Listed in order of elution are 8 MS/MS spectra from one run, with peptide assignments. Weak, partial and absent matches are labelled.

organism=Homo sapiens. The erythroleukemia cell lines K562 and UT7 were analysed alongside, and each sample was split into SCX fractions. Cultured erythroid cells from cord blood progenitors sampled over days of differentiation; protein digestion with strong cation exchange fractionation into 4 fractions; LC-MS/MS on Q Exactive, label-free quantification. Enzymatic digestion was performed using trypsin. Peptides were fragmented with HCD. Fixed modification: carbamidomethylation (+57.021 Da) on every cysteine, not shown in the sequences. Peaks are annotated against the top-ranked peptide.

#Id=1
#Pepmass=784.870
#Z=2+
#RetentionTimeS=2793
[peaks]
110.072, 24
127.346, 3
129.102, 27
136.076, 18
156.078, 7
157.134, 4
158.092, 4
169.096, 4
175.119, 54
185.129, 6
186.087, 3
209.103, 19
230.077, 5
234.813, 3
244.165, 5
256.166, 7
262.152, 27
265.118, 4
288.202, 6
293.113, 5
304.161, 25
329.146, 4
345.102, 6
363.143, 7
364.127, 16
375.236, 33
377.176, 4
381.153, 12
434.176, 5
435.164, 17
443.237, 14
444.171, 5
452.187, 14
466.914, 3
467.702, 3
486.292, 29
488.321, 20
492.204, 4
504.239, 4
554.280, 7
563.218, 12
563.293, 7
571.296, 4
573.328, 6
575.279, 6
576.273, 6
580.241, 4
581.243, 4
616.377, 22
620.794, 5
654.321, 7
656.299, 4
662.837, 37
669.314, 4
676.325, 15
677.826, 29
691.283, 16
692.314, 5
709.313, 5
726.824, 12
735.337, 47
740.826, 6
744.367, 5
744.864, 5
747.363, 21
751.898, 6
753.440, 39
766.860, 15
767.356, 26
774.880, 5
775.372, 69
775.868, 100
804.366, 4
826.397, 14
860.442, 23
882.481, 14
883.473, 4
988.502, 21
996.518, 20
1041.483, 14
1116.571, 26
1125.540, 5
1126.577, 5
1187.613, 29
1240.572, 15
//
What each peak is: 110.072: immonium H | 157.134: internal LA-28 | 158.092: y1-17 | 175.119: y1 | 185.129: internal LA | 209.103: internal HA | 304.161: y2 | 363.143: b3-18 | 364.127: b3-17 | 381.153: b3 | 434.176: b4-18 | 435.164: b4-17 | 452.187: b4 | 504.239: y4 | 563.218: b5-17 | 575.279: y5 | 580.241: b5 | 581.243: b5 13C | 654.321: y12-17^2 | 662.837: y12^2 | 676.325: y6 | 691.283: b6-17 | 747.363: y7 | 775.372: precursor-18^2 | 775.868: precursor-17^2 | 804.366: b7-17 | 860.442: y8 | 988.502: y9 | 1116.571: y10 | 1187.613: y11
Peptide call: QDHAQQLATAAEER with an M+1 precursor - 90%
Calculated monoisotopic mass: 1566.7386 Da
Taxon: Homo sapiens

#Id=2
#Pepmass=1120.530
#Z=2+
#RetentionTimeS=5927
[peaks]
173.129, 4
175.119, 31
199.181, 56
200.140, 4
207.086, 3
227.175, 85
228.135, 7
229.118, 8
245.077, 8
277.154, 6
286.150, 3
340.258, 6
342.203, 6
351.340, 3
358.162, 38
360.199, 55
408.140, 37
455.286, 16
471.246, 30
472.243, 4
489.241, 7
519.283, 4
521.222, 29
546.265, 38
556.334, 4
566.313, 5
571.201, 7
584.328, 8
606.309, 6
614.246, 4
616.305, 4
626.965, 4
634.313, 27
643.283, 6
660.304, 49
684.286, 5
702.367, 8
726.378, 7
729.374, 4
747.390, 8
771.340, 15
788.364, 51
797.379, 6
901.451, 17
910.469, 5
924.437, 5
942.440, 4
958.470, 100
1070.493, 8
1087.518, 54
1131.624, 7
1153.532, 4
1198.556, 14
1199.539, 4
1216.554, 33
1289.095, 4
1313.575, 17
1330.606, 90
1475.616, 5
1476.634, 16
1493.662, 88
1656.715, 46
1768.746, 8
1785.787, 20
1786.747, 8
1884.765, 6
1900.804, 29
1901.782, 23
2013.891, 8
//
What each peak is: 175.119: y1 | 199.181: a2 | 227.175: b2 | 229.118: internal ID | 245.077: internal DE | 286.150: y2-17 | 340.258: b3 | 342.203: internal LID | 358.162: internal IDE | 360.199: y3 | 408.140: internal DEY | 455.286: b4 | 471.246: internal LIDE | 489.241: y4 | 521.222: internal IDEY | 546.265: y5 | 556.334: a5 | 566.313: b5-18 | 571.201: internal DEYY | 584.328: b5 | 643.283: y6-17 | 660.304: y6 | 729.374: b6-18 | 747.390: b6 | 771.340: y7-17 | 788.364: y7 | 901.451: y8 | 910.469: b7 | 958.470: y9 | 1070.493: y10-17 | 1087.518: y10 | 1153.532: b9 | 1198.556: y11-18 | 1199.539: y11-17 | 1216.554: y11 | 1313.575: y12-17 | 1330.606: y12 | 1476.634: y13-17 | 1493.662: y13 | 1656.715: y14 | 1768.746: y15-17 | 1785.787: y15 | 1900.804: y16 | 2013.891: y17
Peptide call: LLIDEYYNEEGLQNGEGQR - 99%
Calculated monoisotopic mass: 2239.0393 Da
Taxon: Homo sapiens

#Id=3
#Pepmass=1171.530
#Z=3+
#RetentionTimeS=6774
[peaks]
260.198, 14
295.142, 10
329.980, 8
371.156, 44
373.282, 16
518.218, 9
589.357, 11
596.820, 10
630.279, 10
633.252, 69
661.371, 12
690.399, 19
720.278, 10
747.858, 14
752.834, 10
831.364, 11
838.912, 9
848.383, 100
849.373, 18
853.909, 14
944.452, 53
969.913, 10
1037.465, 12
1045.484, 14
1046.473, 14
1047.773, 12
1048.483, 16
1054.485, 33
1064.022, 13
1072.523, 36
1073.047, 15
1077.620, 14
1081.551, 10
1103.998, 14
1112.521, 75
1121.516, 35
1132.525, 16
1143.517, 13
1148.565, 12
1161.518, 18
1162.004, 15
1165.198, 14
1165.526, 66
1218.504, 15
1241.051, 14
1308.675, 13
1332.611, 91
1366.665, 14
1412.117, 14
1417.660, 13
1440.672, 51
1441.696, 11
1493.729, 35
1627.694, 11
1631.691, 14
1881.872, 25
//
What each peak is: 260.198: y2 | 371.156: b4 | 373.282: y3 | 518.218: b5 | 589.357: y5 | 596.820: y10^2 | 633.252: b6 | 690.399: y6 | 720.278: b7 | 831.364: b8-17 | 848.383: b8 | 1045.484: y18-18^2 | 1054.485: y18^2 | 1165.198: precursor-18^3 | 1165.526: precursor-17^3 | 1332.611: y23^2 | 1493.729: y13
Peptide call: PTGDFDSKPSWADQVEEEGEDDKCVTSELLK with an M+1 precursor - 90%
Calculated monoisotopic mass: 3510.5621 Da
Taxon: Homo sapiens

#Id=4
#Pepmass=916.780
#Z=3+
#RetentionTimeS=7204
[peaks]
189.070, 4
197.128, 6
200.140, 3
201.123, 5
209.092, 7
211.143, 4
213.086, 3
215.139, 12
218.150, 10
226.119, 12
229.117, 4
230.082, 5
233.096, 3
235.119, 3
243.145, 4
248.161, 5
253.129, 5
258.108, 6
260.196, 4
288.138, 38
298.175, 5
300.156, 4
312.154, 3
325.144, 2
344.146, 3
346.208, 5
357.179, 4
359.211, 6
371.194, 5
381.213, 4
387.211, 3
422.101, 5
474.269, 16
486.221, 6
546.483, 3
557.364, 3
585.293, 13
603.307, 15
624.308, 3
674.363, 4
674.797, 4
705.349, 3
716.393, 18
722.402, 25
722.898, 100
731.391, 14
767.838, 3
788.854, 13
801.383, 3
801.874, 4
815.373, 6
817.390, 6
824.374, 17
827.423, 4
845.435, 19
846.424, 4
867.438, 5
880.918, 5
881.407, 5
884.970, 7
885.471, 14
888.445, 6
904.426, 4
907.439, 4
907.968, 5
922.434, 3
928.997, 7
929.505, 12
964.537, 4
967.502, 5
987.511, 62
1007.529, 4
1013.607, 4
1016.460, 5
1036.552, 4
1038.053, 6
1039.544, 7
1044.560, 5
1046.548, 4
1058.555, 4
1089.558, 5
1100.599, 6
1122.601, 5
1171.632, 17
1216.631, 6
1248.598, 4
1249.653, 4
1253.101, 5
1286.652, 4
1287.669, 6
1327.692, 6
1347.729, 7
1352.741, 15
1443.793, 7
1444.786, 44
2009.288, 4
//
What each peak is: 200.140: y2-18 | 201.123: y2-17 | 218.150: y2 | 226.119: b2-17 | 243.145: b2 | 258.108: internal EGA | 300.156: internal LDA | 344.146: internal DDI | 346.208: y4 | 371.194: internal DALA | 474.269: y6 | 585.293: y7-18 | 603.307: y7 | 674.797: b12^2 | 716.393: y8 | 788.854: b14^2 | 815.373: b15-18^2 | 824.374: b15^2 | 827.423: y9-18 | 845.435: y9 | 880.918: b16^2 | 907.439: b17-18^2 | 987.511: y11 | 1016.460: b19^2 | 1100.599: y12 | 1171.632: y13 | 1253.101: y25^2 | 1286.652: y14
Peptide call: NKSEDSTKDDIDLDALAAEIEGAGAAK with an M+1 precursor - 90%
Calculated monoisotopic mass: 2746.3145 Da
Taxon: Homo sapiens

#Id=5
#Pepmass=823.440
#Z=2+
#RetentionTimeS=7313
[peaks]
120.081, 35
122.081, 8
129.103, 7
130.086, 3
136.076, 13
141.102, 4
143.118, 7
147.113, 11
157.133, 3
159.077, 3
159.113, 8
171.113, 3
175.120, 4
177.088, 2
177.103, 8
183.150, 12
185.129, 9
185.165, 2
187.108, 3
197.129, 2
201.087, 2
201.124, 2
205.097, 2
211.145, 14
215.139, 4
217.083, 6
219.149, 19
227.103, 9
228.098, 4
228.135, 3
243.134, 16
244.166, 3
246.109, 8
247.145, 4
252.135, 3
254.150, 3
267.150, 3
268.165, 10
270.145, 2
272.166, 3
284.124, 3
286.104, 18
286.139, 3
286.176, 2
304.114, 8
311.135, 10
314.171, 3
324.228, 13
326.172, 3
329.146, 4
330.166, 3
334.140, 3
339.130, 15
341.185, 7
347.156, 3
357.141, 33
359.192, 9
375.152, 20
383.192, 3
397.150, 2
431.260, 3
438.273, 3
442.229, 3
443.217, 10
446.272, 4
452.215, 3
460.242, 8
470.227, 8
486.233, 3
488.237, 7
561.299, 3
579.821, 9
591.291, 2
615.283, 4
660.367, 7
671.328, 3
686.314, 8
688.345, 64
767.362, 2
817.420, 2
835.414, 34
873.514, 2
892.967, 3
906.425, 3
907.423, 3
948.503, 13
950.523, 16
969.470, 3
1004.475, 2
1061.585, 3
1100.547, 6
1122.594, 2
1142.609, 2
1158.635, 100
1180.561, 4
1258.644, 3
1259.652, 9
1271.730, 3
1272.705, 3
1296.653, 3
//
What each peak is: 120.081: immonium F | 129.103: y1-18 | 130.086: y1-17 | 147.113: y1 | 157.133: internal AL-28 | 159.077: internal SA | 183.150: internal LP-28 | 185.129: internal AL | 211.145: internal LP | 217.083: b2 | 228.098: internal SSA-18 | 228.135: internal NL | 246.109: internal SSA | 286.104: b3-18 | 304.114: b3 | 324.228: internal LPL | 347.156: a4 | 357.141: b4-18 | 359.192: internal SSAL | 375.152: b4 | 431.260: y4 | 460.242: a5 | 470.227: b5-18 | 488.237: b5 | 579.821: y10^2 | 591.291: y5 | 688.345: y6 | 835.414: y7 | 948.503: y8 | 1061.585: y9 | 1158.635: y10 | 1271.730: y11
Peptide call: ESSALPLLFPCGNLK - 99%
Calculated monoisotopic mass: 1644.8545 Da
Taxon: Homo sapiens

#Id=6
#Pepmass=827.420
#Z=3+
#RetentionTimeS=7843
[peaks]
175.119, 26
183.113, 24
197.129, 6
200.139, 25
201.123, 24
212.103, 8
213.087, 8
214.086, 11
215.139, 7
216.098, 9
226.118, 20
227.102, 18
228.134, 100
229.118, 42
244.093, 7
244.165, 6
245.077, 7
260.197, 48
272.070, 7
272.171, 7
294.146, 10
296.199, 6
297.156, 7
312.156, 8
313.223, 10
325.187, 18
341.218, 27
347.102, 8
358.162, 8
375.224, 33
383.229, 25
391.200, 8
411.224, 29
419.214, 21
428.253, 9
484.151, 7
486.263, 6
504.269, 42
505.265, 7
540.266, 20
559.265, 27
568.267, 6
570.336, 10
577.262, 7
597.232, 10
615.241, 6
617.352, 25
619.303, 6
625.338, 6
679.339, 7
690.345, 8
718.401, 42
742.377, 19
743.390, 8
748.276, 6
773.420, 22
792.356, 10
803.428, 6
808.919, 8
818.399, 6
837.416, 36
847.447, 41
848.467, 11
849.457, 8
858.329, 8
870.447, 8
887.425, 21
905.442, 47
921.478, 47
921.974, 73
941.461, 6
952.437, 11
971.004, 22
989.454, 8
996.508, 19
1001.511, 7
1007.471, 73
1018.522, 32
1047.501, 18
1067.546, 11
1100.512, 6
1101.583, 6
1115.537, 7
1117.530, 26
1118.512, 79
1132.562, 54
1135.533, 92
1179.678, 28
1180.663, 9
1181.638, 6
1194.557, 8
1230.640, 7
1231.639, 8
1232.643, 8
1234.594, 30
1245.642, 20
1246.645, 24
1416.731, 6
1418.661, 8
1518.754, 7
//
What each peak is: 183.113: internal LS-18 | 197.129: internal TL-18 | 200.139: a3 | 201.123: internal LS | 215.139: internal TL | 216.098: internal SQ | 228.134: b3 | 229.118: internal DL | 245.077: internal ED | 260.197: y2 | 313.223: a4 | 341.218: b4 | 358.162: internal LED | 375.224: y3 | 391.200: internal YLN | 428.253: b5 | 486.263: y4-18 | 504.269: y4 | 559.265: y9-18^2 | 568.267: y9^2 | 617.352: y5 | 718.401: y6 | 742.377: b8 | 847.447: y7 | 887.425: b9-18 | 905.442: b9 | 989.454: y8-18 | 1001.511: b10-17 | 1007.471: y8 | 1018.522: b10 | 1115.537: b11-17 | 1117.530: y9-18 | 1118.512: y9-17 | 1132.562: b11 | 1135.533: y9 | 1234.594: y10 | 1245.642: b12 | 1246.645: b12 13C
Peptide call: AGVLSQADYLNLVQCETLEDLK with an M+1 precursor - 90%
Calculated monoisotopic mass: 2478.2312 Da
Taxon: Homo sapiens

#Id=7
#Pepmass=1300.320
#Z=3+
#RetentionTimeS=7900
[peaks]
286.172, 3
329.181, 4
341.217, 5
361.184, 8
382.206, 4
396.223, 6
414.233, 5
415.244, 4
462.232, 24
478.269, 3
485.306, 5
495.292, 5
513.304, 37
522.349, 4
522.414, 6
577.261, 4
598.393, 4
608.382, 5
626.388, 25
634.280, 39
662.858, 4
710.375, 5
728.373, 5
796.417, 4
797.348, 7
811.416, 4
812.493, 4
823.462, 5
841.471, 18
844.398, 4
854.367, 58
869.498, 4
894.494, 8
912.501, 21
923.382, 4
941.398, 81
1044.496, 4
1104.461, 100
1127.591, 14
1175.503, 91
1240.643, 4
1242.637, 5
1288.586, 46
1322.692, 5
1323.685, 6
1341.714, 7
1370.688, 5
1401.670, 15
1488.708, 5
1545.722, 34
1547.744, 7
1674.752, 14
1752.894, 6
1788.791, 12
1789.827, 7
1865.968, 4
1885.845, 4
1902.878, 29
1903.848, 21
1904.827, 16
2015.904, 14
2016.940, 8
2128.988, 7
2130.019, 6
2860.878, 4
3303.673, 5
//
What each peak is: 286.172: b3 | 329.181: internal TQV | 341.217: internal QVL | 361.184: y3 | 396.223: b4-18 | 414.233: b4 | 462.232: y4 | 485.306: a5 | 495.292: b5-18 | 513.304: b5 | 577.261: y5 | 598.393: a6 | 608.382: b6-18 | 626.388: b6 | 634.280: y6 | 797.348: y7 | 823.462: b8-18 | 841.471: b8 | 854.367: y8 | 894.494: b9-18 | 912.501: b9 | 923.382: y9-18 | 941.398: y9 | 1104.461: y10 | 1175.503: y11 | 1242.637: b13 | 1288.586: y12 | 1323.685: b14-18 | 1341.714: b14 | 1401.670: y13 | 1488.708: y14 | 1545.722: y15 | 1674.752: y16 | 1752.894: b18-18 | 1788.791: y17 | 1865.968: b19-18 | 1885.845: y18-17 | 1902.878: y18 | 2015.904: y19 | 2128.988: y20
Peptide call: ALTQVLSQAN(deam)TGGVQSTLLLNNEGSLLAYSGYGDTDAR - 75%; alternatively ALTQVLSQANTGGVQSTLLLNNEGSLLAYSGYGDTDAR with an M+1 precursor - 15%
Taxon: Homo sapiens

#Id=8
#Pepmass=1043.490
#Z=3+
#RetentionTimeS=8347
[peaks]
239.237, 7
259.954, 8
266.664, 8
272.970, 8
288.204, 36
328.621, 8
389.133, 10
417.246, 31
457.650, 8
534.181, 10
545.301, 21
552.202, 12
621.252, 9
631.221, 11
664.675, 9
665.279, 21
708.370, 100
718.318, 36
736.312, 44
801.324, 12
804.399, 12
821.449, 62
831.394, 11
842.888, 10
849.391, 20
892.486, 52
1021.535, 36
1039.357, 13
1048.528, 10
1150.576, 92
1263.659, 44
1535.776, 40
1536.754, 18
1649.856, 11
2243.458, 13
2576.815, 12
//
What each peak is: 288.204: y2 | 389.133: b4 | 417.246: y3 | 534.181: b5-18 | 545.301: y4 | 552.202: b5 | 665.279: b6 | 708.370: y5 | 718.318: b7-18 | 736.312: b7 | 821.449: y6 | 831.394: b8-18 | 849.391: b8 | 892.486: y7 | 1021.535: y8 | 1150.576: y9 | 1263.659: y10 | 1535.776: y13
Peptide call: TGDDYIAIGADEEELGSQIEEAIYQEIR with an M+1 precursor - 85%
Calculated monoisotopic mass: 3126.4517 Da
Taxon: Homo sapiens